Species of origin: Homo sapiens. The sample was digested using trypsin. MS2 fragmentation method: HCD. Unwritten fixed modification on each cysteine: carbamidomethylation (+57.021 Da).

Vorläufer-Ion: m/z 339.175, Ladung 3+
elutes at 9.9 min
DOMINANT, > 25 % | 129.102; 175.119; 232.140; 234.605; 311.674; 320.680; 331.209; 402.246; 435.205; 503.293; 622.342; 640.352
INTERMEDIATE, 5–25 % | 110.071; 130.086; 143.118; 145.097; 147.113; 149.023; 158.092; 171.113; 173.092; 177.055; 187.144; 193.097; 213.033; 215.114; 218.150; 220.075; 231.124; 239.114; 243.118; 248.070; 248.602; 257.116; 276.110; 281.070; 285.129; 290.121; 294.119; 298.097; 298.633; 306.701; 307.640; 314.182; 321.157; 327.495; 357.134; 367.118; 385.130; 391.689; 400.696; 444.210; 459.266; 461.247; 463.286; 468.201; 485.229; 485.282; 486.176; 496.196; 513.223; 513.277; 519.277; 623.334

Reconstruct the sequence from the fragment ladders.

The precursor sits at m/z 339.175 with charge 3+, so the neutral mass is 1014.503 Da.

Take water plus a proton (19.018) as the start and read the y series from the C-terminus:
y1 175.119: +156.101 = R
y2 232.140: +57.021 = G
y3 331.209: +99.069 = V
y4 402.246: +71.037 = A
y5 503.293: +101.047 = T
y6 640.352: +137.059 = H
Beyond the last y ion, up to the whole peptide (MH+): 375.16 = residues left unassigned

Partial sequence: {375.16}HTAVGR.

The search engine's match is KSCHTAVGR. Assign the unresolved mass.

375.16: KSC[+57.0215], 375.158 by calculation
Total: 1014.503 Da calculated, 1014.503 Da from the precursor.

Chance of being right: 98%
Labelled peaks:
110.07,immonium H
143.12,int(AV-CO)
145.10,int(TA-CO)
158.09,y(1)-NH3
171.11,int(AV)
173.09,int(TA)
175.12,y(1)
215.11,y(2)-NH3
220.08,int(SC-CO)
232.14,y(2)
239.11,int(HT)
248.07,int(SC)
248.60,b(4)-NH3++
257.12,b(4)++
298.10,int(CH)
298.63,b(5)-H2O++
307.64,b(5)++
311.67,y(6)-H2O++
314.18,y(3)-NH3
320.68,y(6)++
331.21,y(3)
367.12,int(SCH-H2O)
385.13,int(SCH)
391.69,y(7)-H2O++
400.70,y(7)++
402.25,y(4)
435.21,y(8)-H2O++
444.21,y(8)++
485.23,a(4)
485.28,y(5)-H2O
486.18,int(SCHT)
496.20,b(4)-NH3
503.29,y(5)
513.22,b(4)
622.34,y(6)-H2O
640.35,y(6)